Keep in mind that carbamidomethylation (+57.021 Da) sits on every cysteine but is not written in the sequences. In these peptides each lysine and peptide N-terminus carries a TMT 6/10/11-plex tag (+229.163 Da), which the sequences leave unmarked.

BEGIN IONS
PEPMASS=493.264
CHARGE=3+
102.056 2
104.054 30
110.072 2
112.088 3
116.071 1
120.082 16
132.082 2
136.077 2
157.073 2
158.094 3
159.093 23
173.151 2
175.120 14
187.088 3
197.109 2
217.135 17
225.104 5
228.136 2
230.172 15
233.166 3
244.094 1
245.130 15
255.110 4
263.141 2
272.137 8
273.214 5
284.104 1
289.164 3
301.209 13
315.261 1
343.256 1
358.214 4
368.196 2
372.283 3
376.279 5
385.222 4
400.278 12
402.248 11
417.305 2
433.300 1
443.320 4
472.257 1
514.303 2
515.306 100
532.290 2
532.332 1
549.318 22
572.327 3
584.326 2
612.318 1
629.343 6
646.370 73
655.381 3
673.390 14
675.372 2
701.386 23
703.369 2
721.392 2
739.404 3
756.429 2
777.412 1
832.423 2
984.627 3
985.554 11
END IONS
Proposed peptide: AVDWMPFLNR - secure
Modified residues: only the fixed ones; Elemental formula: C66[13C]4H105N16[15N]O16S; Calculated monoisotopic mass: 1476.7750 Da; Share of listed intensity explained: 84%; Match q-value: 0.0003; From protein: 2-oxoglutarate dehydrogenase E1 component (odhA, Q59106); Neutral mass: 1476.770 Da; Specificity: one end was not made by the enzyme
Interpreted peaks: b3 = 515.306; y5 = 646.370; immonium M = 104.054; b4 = 701.386; immonium W = 159.093; y4 = 549.318; int(PF-CO) = 217.135; immonium F = 120.082; intact tag = 230.172; int(PF) = 245.130; a4 = 673.390; y1 = 175.120; b1 = 301.209; b2 = 400.278; y3 = 402.248; y2-NH3 = 272.137; y5-NH3 = 629.343; a1 = 273.214; y3-NH3 = 385.222; int(PFL) = 358.214; precursor²⁺ = 739.404; y2 = 289.164; y1-NH3 = 158.094; immonium R-NH3 = 112.088; a2 = 372.283; b5 = 832.423; y4-NH3 = 532.290; int(LN) = 228.136; y6 = 777.412; int(PFLN) = 472.257

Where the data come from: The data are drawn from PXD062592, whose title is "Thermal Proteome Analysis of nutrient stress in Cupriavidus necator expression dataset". The sample derives from Cupriavidus necator H16. Recorded for this sample: strain: H16; material: cells. Cleaved with trypsin. Analysis was carried out on Q Exactive. Multiply charged fragments may be listed at their singly charged m/z, since the data were charge-deconvoluted.